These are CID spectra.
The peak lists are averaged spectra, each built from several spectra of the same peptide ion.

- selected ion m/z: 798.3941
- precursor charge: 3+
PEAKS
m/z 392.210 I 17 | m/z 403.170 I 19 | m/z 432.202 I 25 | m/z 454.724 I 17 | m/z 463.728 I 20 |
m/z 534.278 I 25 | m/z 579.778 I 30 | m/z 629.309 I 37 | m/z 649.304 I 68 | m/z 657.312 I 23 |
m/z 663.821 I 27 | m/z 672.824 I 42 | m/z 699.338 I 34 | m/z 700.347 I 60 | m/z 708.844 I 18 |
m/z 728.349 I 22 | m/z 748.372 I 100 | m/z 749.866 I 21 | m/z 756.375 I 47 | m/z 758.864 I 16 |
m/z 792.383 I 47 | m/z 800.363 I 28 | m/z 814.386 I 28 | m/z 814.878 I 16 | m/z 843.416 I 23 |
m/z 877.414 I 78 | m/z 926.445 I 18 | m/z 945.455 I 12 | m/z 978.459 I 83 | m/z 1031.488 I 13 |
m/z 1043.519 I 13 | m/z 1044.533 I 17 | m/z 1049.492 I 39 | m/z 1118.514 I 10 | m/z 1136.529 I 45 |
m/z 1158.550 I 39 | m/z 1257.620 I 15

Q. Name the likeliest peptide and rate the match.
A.
  KDTSPQVSTVDVSATEVDAAGTSK (99%)

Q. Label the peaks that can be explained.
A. 748.372 y8; 978.459 y10; 877.414 y9; 649.304 y7; 756.375 b7; 792.383 prec-H2O^3; 1136.529 y12; 672.824 b13^2; 1049.492 y11; 1158.550 b11; 629.309 b12^2; 699.338 b14-H2O^2; 579.778 b11^2; 814.386 b16-H2O^2; 663.821 b13-H2O^2; 534.278 y6; 432.202 b4; 843.416 b8; 657.312 b6; 749.866 b15-H2O^2; 463.728 b9-H2O^2; 403.170 int. STVD; 926.445 b9-H2O; 1044.533 b10 13C; 392.210 y4; 814.878 b16-NH3^2; 758.864 b15^2; 1257.620 b12; 1043.519 b10; 1031.488 y11-H2O; 1118.514 y12-H2O

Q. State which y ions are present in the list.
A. y4, y6, y7, y8, y9, y10, y11 and y12.